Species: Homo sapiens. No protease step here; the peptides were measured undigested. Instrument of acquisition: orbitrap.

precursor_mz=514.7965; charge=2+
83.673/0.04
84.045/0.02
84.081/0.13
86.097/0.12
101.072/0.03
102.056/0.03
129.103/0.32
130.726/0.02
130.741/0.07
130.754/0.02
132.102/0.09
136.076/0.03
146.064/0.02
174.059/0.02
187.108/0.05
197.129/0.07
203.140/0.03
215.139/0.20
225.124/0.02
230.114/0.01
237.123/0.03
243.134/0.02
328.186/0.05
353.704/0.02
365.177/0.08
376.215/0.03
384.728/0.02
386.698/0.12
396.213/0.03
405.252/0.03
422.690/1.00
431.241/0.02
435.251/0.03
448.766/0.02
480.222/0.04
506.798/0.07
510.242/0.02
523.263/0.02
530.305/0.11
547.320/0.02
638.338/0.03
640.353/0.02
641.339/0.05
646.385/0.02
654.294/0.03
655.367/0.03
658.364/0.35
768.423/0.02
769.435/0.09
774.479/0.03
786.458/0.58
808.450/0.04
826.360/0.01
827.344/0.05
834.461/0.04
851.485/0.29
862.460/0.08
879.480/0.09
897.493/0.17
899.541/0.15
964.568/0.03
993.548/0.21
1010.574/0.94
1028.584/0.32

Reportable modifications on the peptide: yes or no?
No.

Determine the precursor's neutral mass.
Applying (m/z − 1.00728) × 2 yields 1027.578 Da.

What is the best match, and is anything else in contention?
ELKQRNGAL, secure

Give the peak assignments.
132.102 -> y1 | 203.140 -> y2 | 530.305 -> y5 | 658.364 -> y6 | 786.458 -> y7 | 899.541 -> y8 | 243.134 -> b2 | 769.435 -> b6 | 897.493 -> b8 | 641.339 -> y6-NH3 | 225.124 -> b2-H2O | 376.215 -> b6-H2O^2 | 808.450 -> b7-H2O | 879.480 -> b8-H2O | 102.056 -> a1 | 215.139 -> a2 | 1028.584 -> precursor | 84.045 -> immonium E-H2O | 84.081 -> immonium K-NH3 | 86.097 -> immonium L/I | 101.072 -> immonium Q

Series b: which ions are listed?
b2, b6 and b8.

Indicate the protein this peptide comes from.
Nucleoprotein TPR (TPR, P12270), residues 1580 to 1588.